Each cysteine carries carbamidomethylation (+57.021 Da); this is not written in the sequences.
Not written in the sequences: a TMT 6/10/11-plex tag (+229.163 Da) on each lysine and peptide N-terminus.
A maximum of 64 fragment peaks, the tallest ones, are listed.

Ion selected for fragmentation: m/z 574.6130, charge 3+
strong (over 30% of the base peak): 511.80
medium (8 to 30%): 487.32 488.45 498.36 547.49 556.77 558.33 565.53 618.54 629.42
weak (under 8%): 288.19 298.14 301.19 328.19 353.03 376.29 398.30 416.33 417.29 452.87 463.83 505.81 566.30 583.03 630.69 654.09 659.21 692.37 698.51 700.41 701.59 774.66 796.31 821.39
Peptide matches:
1) APACS[+79.9663]PEAAAAQLR | 0.99
Mods: phosphorylation on S5
Molecular formula: C66[13C]4H118N20[15N]O25PS
Explained intensity: 68%
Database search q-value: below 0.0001
Taxon: Homo sapiens
Precursor neutral mass: 1720.817 Da
Residues the ladder does not order: P2-S5, P6-E7, L13-R14
What each peak is:
288.19  y2
416.33  y3
487.32  y4
558.33  y5
629.42  y6
700.41  y7
463.83  y9^2+
301.19  b1
796.31  b5
511.80  b7^2+
698.51  b5-H3PO4
498.36  b8-H3PO4^2+ or y10-H3PO4^2+
547.49  y10^2+ or b8^2+
618.54  b10^2+ or y11-H2O^2+
701.59  y7 13C

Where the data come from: Organism of origin: Homo sapiens. The sample: strain: ALL-5 primary acute lymphoblastic leukemia cells; material: cells (G1 phase, elutriated); health: acute lymphoblastic leukemia; medium: Iscove's Modified Dulbecco's Medium with supplements; extract: phosphopeptide enriched (TiO2 and Fe-NTA). The peptides result from digestion with trypsin. Run on Orbitrap Fusion Lumos. The fragment scans are low resolution (about ±0.5 m/z).